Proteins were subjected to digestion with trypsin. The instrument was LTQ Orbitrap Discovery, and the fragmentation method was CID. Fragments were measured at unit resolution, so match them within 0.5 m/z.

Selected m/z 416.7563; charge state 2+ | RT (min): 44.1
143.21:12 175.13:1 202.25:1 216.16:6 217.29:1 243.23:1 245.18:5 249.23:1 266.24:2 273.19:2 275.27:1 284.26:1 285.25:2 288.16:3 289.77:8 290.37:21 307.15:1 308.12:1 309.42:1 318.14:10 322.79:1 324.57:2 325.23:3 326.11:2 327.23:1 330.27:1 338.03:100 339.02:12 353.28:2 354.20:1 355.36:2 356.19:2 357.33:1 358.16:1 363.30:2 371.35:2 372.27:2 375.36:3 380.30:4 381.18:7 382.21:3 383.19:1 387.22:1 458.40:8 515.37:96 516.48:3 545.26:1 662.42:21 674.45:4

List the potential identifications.
[Carbamidomethyl]-IFGGLIR
Est. probability: 85%
Other contenders: none of these (15%)

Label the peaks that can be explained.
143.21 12 a1
175.13 1 unknown
202.25 1 unknown
216.16 6 unknown
217.29 1 unknown
243.23 1 unknown
245.18 5 unknown
249.23 1 unknown
266.24 2 unknown
273.19 2 unknown
275.27 1 unknown
284.26 1 unknown
285.25 2 unknown
288.16 3 y2
289.77 8 unknown
290.37 21 a2
307.15 1 unknown
308.12 1 unknown
309.42 1 unknown
318.14 10 b2
322.79 1 unknown
324.57 2 unknown
325.23 3 unknown
326.11 2 unknown
327.23 1 unknown
330.27 1 unknown
338.03 100 unknown
339.02 12 unknown
353.28 2 unknown
354.20 1 unknown
355.36 2 unknown
356.19 2 unknown
357.33 1 unknown
358.16 1 unknown
363.30 2 unknown
371.35 2 unknown
372.27 2 unknown
375.36 3 b3
380.30 4 unknown
381.18 7 unknown
382.21 3 unknown
383.19 1 unknown
387.22 1 unknown
458.40 8 y4
515.37 96 y5
516.48 3 y5 iso1
545.26 1 unknown
662.42 21 y6
674.45 4 unknown

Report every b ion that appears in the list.
b2 and b3.

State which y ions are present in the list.
y2, y4, y5 and y6.

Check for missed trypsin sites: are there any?
None present.